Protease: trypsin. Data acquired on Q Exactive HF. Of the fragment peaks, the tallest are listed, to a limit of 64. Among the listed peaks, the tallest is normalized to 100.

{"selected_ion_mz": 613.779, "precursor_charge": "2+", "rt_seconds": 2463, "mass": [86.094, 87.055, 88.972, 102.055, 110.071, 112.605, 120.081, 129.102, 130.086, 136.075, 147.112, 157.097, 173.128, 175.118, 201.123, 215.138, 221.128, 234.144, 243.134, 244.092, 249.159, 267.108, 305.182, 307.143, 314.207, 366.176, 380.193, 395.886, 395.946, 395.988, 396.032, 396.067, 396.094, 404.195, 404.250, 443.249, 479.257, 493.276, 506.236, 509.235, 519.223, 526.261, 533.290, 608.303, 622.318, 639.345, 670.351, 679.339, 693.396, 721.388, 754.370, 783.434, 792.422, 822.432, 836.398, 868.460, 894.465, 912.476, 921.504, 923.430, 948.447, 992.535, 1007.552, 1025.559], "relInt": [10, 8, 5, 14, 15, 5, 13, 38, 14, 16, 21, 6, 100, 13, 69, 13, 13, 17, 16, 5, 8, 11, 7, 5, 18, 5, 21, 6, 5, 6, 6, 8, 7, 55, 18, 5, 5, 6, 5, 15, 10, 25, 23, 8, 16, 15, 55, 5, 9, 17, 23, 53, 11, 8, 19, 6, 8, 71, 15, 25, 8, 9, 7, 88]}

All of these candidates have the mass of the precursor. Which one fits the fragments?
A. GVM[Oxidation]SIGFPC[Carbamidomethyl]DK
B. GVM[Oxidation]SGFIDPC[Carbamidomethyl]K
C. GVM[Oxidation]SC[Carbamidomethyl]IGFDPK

B (GVM[Oxidation]SGFIDPC[Carbamidomethyl]K). Matched b and y ion counts: 5 for A, 7 for B and 4 for C.

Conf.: confident
Interpreted peaks:
404.195,y(3)
129.102,a(2)
923.430,y(8)
147.112,y(1)
836.398,y(7)
130.086,y(1)-NH3
120.081,imm F
86.094,imm L/I
519.223,y(4)
157.097,b(2)
307.143,y(2)
Likely also present: SLLELHEVASK [z=2] - b(2) 201.123, y(2) 234.144, y(3) 305.182, b(3) 314.207, y(4) 404.250, b(4) 443.249, y(5) 533.290, y(6) 670.351, b(6) 693.396, y(7) 783.434, b(7) 822.432, y(8) 912.476, b(8) 921.504, b(9) 992.535, y(9) 1025.559